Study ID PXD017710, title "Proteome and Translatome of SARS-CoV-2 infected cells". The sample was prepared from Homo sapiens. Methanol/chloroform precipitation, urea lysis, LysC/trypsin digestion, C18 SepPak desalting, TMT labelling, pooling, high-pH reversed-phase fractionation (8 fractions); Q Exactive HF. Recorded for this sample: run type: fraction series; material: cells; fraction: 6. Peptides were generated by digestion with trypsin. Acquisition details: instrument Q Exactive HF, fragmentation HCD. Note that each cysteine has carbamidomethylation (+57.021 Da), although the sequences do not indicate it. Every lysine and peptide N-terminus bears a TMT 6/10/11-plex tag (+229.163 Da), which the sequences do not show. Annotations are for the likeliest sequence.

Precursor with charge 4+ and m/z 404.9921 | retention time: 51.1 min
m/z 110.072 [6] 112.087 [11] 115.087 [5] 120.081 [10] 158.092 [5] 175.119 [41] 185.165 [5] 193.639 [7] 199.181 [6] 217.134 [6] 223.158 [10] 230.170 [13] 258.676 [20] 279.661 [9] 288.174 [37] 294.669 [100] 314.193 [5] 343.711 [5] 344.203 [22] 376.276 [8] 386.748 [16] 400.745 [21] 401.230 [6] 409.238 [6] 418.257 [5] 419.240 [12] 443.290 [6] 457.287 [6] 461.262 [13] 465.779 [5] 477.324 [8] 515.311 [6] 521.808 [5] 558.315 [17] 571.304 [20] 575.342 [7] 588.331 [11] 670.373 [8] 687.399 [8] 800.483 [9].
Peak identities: 175.119 [y1+] | 575.342 [y4+] | 288.174 [y4++] | 409.238 [y6++] | 465.779 [y7++] | 515.311 [y8++] | 193.639 [b1++] | 588.331 [b3+] | 294.669 [b3++] | 687.399 [b4+] | 344.203 [b4++] | 800.483 [b5+] | 400.745 [b5++] | 457.287 [b6++] | 521.808 [b7++] | 158.092 [y1-NH3+] | 314.193 [y2-NH3+] | 461.262 [y3-NH3+] | 558.315 [y4-NH3+] | 279.661 [y4-NH3++] | 571.304 [b3-NH3+] | 670.373 [b4-NH3+] | 401.230 [internal PFR] | 112.087 [imm. R-NH3] | 120.081 [imm. F] | 230.170 [cleaved tag]
Rank 1: RSDVLLEPFRR
Conf.: 99%
Mods: only the fixed ones | Mass error: +2.0 ppm | Bond coverage: 7 of 10 | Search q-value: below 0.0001 | Protein: Alpha-methylacyl-CoA racemase (AMACR, Q9UHK6) | Species: Homo sapiens | Observed mass: 1615.939 Da | Order not shown by the fragments: S2-D3, P8-R10